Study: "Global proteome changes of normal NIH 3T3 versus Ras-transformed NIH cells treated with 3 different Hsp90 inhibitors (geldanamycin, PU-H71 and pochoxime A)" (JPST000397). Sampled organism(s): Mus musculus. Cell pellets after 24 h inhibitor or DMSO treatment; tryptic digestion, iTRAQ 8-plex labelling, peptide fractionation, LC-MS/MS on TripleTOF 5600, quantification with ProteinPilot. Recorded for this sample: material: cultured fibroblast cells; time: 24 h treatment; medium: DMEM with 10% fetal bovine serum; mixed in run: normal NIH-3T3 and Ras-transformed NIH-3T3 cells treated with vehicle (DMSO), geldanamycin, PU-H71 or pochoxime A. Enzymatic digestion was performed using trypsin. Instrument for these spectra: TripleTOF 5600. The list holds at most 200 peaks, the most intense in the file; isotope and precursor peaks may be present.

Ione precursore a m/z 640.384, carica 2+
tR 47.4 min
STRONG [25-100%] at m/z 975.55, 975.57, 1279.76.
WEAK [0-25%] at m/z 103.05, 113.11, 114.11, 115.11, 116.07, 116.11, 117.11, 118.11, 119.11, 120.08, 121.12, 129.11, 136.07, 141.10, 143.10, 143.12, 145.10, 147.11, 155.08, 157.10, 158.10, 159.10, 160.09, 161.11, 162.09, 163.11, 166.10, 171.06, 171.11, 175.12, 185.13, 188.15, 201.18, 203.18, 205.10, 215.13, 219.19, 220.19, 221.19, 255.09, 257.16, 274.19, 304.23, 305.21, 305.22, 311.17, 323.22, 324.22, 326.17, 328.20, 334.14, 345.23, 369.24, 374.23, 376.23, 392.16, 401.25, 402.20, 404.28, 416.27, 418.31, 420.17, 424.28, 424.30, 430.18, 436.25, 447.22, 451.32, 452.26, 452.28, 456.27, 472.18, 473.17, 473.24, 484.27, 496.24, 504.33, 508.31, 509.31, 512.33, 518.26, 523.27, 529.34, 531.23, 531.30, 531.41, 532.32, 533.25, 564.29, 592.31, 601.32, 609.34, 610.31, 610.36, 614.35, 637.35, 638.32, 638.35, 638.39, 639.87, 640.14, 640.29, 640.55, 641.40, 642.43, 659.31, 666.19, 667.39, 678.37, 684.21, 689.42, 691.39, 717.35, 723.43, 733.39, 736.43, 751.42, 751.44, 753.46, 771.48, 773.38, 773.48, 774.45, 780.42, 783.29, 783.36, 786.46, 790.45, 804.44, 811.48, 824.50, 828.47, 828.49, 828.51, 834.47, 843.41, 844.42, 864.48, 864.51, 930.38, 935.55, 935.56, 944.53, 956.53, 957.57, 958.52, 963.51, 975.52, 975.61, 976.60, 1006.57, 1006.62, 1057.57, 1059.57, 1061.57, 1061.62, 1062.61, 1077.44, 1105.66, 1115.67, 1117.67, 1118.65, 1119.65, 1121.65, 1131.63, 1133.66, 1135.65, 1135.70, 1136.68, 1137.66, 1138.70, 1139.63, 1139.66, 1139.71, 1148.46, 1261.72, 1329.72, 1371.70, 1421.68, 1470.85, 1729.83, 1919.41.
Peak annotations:
reporter ion: 113.11
reporter ion: 114.11
reporter ion: 115.11
reporter ion: 116.11
reporter ion: 117.11
reporter ion: 118.11
reporter ion: 119.11
reporter ion: 121.12
y1: 175.12
y2-17: 257.16
y2: 274.19
y3-17: 328.20
y3: 345.23
y4: 416.27
a1: 424.28
b1: 452.28
b2: 509.31
y5-17: 512.33
y5: 529.34
a3: 610.36
b3: 638.35
y6: 642.43
a4: 723.43
b4: 751.42
y7-18: 753.46
y7: 771.48
y8-17: 811.48
y8: 828.49
b5: 864.51
b6: 935.56
b7: 1006.57
b8: 1105.66
p: 1279.76
Suggested sequence: (itraq8)-FGELLAAVR
Estimated probability: 99%
Chemical formula: C52[13C]7H98N15[15N]O15 | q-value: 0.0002 | Source protein: Tripartite motif-containing protein 16 (Trim16, Q99PP9) | Species: Mus musculus | Order not fixed by the main ion series: none